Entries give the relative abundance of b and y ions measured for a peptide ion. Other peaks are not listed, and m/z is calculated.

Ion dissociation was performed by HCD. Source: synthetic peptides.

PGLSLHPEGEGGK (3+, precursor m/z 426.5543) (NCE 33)
131.08, 1 = y3++; 147.11, 15 = y1; 155.08, 25 = b2; 204.13, 7 = y2; 261.16, 20 = y3;
268.17, 9 = b3; 303.17, 11 = b6++; 337.16, 47 = y7++; 355.20, 12 = b4; 390.20, 4 = y4;
405.69, 24 = y8++; 416.22, 3 = b8++; 444.73, 2 = b9++; 447.22, 29 = y5; 462.23, 4 = y9++;
468.28, 12 = b5; 505.75, 18 = y10++; 537.76, 2 = b11++; 562.29, 12 = y11++; 566.28, 1 = b12++;
576.26, 23 = y6; 590.80, 57 = y12++; 605.34, 13 = b6; 673.32, 100 = y7; 810.37, 12 = y8;
923.46, 2 = y9; 1010.49, 4 = y10

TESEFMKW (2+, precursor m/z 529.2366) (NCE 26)
205.10, 34 = y1; 231.10, 59 = b2; 318.13, 10 = b3; 333.19, 16 = y2; 414.19, 2 = y6++;
447.17, 3 = b4; 464.23, 9 = y3; 594.24, 3 = b5; 611.30, 13 = y4; 725.28, 4 = b6;
740.34, 10 = y5; 827.38, 100 = y6; 956.42, 7 = y7

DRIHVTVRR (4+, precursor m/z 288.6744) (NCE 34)
175.12, 100 = y1; 256.49, 8 = y6+++; 261.64, 4 = b4++; 266.17, 29 = y4++; 272.14, 70 = b2;
315.71, 44 = y5++; 384.24, 11 = y6++; 385.22, 9 = b3; 430.29, 3 = y3; 522.28, 13 = b4;
531.34, 7 = y4

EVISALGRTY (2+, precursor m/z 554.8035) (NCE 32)
182.08, 5 = y1; 229.12, 67 = b2; 283.13, 5 = y2; 305.17, 2 = y5++; 340.69, 1 = y6++;
342.20, 6 = b3; 384.21, 1 = y7++; 429.23, 2 = b4; 439.23, 4 = y3; 440.75, 1 = y8++;
496.25, 54 = y4; 500.27, 2 = b5; 609.34, 44 = y5; 613.36, 1 = b6; 680.37, 38 = y6;
767.40, 100 = y7; 826.48, 1 = b8; 880.49, 45 = y8; 927.53, 1 = b9; 979.56, 1 = y9

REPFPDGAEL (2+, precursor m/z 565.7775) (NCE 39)
132.10, 46 = y1; 261.14, 4 = y2; 286.15, 24 = b2; 314.17, 2 = b5++; 371.68, 4 = b6++;
383.20, 7 = b3; 400.19, 3 = b7++; 435.71, 1 = b8++; 530.27, 100 = b4; 601.28, 5 = y6;
627.32, 2 = b5; 742.35, 59 = b6; 799.37, 85 = b7; 870.41, 43 = b8; 999.45, 21 = b9

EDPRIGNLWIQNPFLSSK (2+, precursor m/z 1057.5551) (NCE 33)
147.11, 12 = y1; 234.14, 18 = y2; 321.18, 37 = y3; 434.26, 19 = y4; 581.33, 4 = y5;
661.85, 5 = b11++; 678.38, 29 = y6; 718.87, 4 = b12++; 792.43, 9 = y7; 895.46, 5 = b8;
920.48, 7 = y8; 935.52, 100 = y16++; 1033.57, 3 = y9; 1081.54, 7 = b9; 1194.63, 4 = b10;
1322.69, 5 = b11; 1436.73, 15 = b12

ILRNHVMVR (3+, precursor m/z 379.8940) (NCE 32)
175.12, 56 = y1; 203.12, 20 = y3++; 227.18, 2 = b2; 252.65, 1 = y4++; 274.19, 17 = y2;
317.69, 15 = b5++; 321.18, 4 = y5++; 378.20, 3 = y6++; 383.28, 7 = b3; 405.23, 100 = y3;
432.75, 1 = b7++; 456.25, 15 = y7++; 497.32, 14 = b4; 504.30, 62 = y4; 512.80, 74 = y8++;
634.38, 39 = b5; 641.36, 6 = y5; 755.40, 8 = y6

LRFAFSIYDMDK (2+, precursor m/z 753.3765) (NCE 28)
147.11, 54 = y1; 262.14, 53 = y2; 270.19, 11 = b2; 393.18, 68 = y3; 417.26, 2 = b3;
418.24, 3 = b7++; 488.30, 5 = b4; 499.78, 2 = b8++; 508.21, 30 = y4; 557.29, 8 = b9++;
635.37, 16 = b5; 671.27, 28 = y5; 680.32, 3 = b11++; 696.83, 3 = y11++; 722.40, 15 = b6;
784.35, 6 = y6; 835.48, 50 = b7; 871.39, 13 = y7; 998.55, 32 = b8; 1018.46, 7 = y8;
1089.49, 5 = y9; 1113.57, 100 = b9; 1236.56, 18 = y10; 1244.61, 37 = b10; 1359.64, 62 = b11

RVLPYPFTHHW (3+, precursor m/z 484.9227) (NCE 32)
185.13, 1 = b3++; 205.10, 3 = y1; 233.66, 4 = b4++; 256.18, 4 = b2; 290.63, 1 = y4++;
342.16, 21 = y2; 363.72, 1 = b6++; 364.17, 1 = y5++; 369.26, 100 = b3; 412.70, 12 = y6++;
466.31, 4 = b4; 479.21, 6 = y3; 580.26, 9 = y4; 629.38, 42 = b5; 727.33, 11 = y5;
824.38, 25 = y6; 873.50, 1 = b7; 974.55, 1 = b8; 987.45, 1 = y7; 1111.60, 1 = b9